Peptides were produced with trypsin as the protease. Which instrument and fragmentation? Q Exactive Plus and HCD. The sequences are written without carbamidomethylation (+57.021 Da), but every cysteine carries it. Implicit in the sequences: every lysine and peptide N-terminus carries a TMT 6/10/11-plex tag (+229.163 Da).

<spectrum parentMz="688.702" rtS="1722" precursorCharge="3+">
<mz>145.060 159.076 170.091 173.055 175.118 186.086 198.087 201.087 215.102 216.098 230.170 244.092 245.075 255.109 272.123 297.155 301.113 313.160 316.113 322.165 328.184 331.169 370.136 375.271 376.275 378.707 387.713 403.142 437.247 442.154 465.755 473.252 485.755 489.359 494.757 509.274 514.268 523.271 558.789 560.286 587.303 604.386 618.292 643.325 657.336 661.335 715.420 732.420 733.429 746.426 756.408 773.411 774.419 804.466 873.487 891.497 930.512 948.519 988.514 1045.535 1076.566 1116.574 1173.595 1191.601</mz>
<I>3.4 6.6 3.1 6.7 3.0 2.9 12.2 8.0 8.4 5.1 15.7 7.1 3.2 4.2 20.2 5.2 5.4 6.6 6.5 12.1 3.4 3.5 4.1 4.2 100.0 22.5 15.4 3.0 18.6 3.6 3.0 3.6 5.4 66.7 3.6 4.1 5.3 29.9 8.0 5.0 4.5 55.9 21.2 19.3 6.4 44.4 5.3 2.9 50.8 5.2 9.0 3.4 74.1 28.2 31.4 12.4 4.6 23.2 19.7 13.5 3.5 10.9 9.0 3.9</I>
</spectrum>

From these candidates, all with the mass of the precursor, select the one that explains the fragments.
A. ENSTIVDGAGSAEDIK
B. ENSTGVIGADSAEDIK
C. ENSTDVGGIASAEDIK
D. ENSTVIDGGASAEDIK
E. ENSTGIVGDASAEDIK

The peptide is ENSTIVDGAGSAEDIK (A).

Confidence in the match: 0.99
Fragment annotation: 145.060 [GS internal]; 159.076 [SA internal]; 173.055 [DG internal]; 186.086 [GAG internal]; 198.087 [AGS-H2O internal]; 201.087 [AE internal]; 215.102 [VD internal]; 216.098 [AGS internal]; 230.170 [intact tag]; 244.092 [DGA internal]; 245.075 [ED internal]; 272.123 [VDG internal]; 301.113 [DGAG internal]; 316.113 [AED internal]; 328.184 [IVD internal]; 376.275 [y(1)]; 403.142 [SAED internal]; 437.247 [y(6)-H2O(2+)]; 465.755 [y(7)-H2O(2+)]; 473.252 [b(2)]; 489.359 [y(2)]; 560.286 [b(3)]; 587.303 [y(10)-H2O(2+)]; 604.386 [y(3)]; 643.325 [b(4)-H2O]; 661.335 [b(4)]; 715.420 [y(4)-H2O]; 733.429 [y(4)]; 746.426 [a(5)]; 756.408 [b(5)-H2O]; 774.419 [b(5)]; 804.466 [y(5)]; 873.487 [b(6)]; 891.497 [y(6)]; 930.512 [y(7)-H2O]; 948.519 [y(7)]; 988.514 [b(7)]; 1045.535 [b(8)]; 1116.574 [b(9)]; 1173.595 [b(10)]; 1191.601 [y(10)]